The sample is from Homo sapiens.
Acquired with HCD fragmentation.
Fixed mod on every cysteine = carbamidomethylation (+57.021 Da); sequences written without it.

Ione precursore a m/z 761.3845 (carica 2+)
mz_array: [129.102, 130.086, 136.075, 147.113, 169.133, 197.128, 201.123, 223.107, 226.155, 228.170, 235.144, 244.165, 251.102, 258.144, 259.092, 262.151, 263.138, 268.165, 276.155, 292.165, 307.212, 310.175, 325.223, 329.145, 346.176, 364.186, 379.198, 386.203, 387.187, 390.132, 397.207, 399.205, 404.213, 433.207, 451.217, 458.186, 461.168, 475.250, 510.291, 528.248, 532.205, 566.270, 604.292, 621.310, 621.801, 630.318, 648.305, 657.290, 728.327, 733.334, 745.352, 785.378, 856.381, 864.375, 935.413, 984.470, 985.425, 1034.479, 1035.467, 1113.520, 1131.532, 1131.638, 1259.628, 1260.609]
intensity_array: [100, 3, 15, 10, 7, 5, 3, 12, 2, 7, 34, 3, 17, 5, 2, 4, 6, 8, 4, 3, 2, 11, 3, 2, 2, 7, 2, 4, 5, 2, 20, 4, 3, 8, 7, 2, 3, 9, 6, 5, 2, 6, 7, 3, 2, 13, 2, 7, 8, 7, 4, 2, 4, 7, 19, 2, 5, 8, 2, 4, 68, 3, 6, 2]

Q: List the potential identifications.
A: YVKPVAMEEAQEK
ID confidence: 0.99

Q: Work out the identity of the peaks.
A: 129.102 is y1-H2O | 1131.532 is y10 | 235.144 is a2 | 935.413 is y8 | 136.075 is imm(Y) | 630.318 is y11²⁺ | 147.113 is y1 | 475.250 is y4 | 1034.479 is y9 | 268.165 is internal PVA | 169.133 is internal PV-CO | 864.375 is y7 | 733.334 is y6 | 228.170 is internal VK | 604.292 is y5 | 657.290 is internal PVAMEE | 1259.628 is y11 | 566.270 is y10²⁺ | 263.138 is b2 | 387.187 is y3-NH3 | 197.128 is internal PV | 258.144 is y2-H2O | 528.248 is internal PVAME | 1113.520 is y10-H2O | 399.205 is internal PVAM | 386.203 is y3-H2O | 276.155 is y2 | 325.223 is internal VKP | 404.213 is y3 | 461.168 is internal AMEE | 621.310 is y11-H2O²⁺ | 130.086 is y1-NH3 | 226.155 is internal KP | 458.186 is internal EEAQ | 259.092 is internal EE | 390.132 is internal MEE | 621.801 is y11-NH3²⁺ | 329.145 is internal EAQ